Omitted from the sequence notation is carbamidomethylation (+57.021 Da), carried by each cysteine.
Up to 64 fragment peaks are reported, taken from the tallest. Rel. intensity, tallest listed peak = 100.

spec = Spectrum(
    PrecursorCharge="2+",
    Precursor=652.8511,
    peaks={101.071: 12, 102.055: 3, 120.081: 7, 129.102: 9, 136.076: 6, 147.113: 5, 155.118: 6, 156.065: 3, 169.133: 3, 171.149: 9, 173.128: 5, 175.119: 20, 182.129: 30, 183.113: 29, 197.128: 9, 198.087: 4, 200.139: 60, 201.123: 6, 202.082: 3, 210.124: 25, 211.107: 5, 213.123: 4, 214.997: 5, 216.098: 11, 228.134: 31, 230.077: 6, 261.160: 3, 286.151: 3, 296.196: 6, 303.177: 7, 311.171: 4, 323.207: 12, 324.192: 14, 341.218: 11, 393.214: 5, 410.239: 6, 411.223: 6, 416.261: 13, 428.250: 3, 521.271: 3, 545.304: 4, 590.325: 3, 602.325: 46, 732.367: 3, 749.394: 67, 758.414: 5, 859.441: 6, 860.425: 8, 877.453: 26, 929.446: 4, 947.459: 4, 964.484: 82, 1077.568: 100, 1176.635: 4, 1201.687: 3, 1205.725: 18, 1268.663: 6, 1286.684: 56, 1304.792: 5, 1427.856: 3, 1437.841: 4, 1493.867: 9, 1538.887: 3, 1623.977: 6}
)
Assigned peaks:
m/z 175.119: y1+ +R
m/z 303.177: y2+ +Q
m/z 416.261: y3+ +I
m/z 545.304: y4+ +E
m/z 602.325: y5+ +G
m/z 749.394: y6+ +F
m/z 877.453: y7+ +Q
m/z 964.484: y8+ +S
m/z 1077.568: y9+ +L
m/z 1176.635: y10+ +V
m/z 228.134: b2+ +QV
m/z 341.218: b3+ +L
m/z 428.250: b4+ +S
m/z 286.151: y2-NH3+
m/z 732.367: y6-NH3+
m/z 859.441: y7-H2O+
m/z 860.425: y7-NH3+
m/z 947.459: y8-NH3+
m/z 210.124: b2-H2O+
m/z 211.107: b2-NH3+
m/z 323.207: b3-H2O+
m/z 324.192: b3-NH3+
m/z 410.239: b4-H2O+
m/z 411.223: b4-NH3+
m/z 101.071: a1+
m/z 200.139: a2+
m/z 173.128: LS-CO internal
m/z 183.113: LS-H2O internal
m/z 198.087: SQ-H2O internal
m/z 201.123: LS internal
m/z 216.098: SQ internal
m/z 102.055: immonium E
m/z 120.081: immonium F
Top hit: QVLSQFGEIQR, 0.99
Modified residues: none
Intensity explained: 72%
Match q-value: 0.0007
Measured neutral mass: 1303.688 Da

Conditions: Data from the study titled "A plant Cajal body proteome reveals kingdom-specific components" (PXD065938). The sample was sourced from Nicotiana benthamiana. Sample conditions: material: leaf; extract: streptavidin-enriched biotinylated proteins; treatment: biotin labelling; method: Q Exactive HF, top7; pooled peak list. Digestion of the proteins employed trypsin. Peaks come from MaxQuant's processed lists, in which most multiply charged fragments are given as 1+.